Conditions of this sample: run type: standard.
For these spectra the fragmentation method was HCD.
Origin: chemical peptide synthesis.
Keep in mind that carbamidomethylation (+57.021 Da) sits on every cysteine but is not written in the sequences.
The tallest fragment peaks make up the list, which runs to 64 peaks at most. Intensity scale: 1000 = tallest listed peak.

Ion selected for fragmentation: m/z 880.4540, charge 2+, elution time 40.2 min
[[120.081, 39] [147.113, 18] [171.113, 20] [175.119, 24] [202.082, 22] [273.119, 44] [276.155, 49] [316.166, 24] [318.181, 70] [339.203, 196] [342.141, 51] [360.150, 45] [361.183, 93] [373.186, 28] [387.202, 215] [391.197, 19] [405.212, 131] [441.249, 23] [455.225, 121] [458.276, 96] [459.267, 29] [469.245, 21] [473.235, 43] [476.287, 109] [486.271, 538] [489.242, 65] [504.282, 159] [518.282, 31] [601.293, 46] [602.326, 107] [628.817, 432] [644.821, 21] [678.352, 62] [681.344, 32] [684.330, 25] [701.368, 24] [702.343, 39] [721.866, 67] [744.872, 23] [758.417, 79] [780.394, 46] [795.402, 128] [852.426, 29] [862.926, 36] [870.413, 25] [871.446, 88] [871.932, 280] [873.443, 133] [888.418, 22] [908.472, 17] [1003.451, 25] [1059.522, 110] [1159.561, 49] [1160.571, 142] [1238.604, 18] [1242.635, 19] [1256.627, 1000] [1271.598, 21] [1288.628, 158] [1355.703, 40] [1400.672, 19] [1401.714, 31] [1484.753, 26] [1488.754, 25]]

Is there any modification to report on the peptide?
No modification to report.

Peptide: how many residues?
It has 16 residues.

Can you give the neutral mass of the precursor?
First m/z − 1.00728, then × 2: 1758.893 Da.

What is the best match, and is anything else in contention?
GIFSVPGGHNLYLEEK [secure, 99%]

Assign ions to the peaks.
147.113: y1 +K
276.155: y2 +E
518.282: y4 +LE
681.344: y5 +Y
908.472: y7 +NL
1256.627: y11
628.817: y11(2+)
721.866: y13(2+) +SV
795.402: y14(2+) +F
171.113: b2 +GI
318.181: b3 +F
405.212: b4 +S
504.282: b5 +V
1242.635: b12
1355.703: b13 +L
678.352: b13(2+)
1484.753: b14 +E
387.202: b4-H2O
486.271: b5-H2O
476.287: a5
871.446: precursor-H2O(2+)
391.197: internal NLY
120.081: F immonium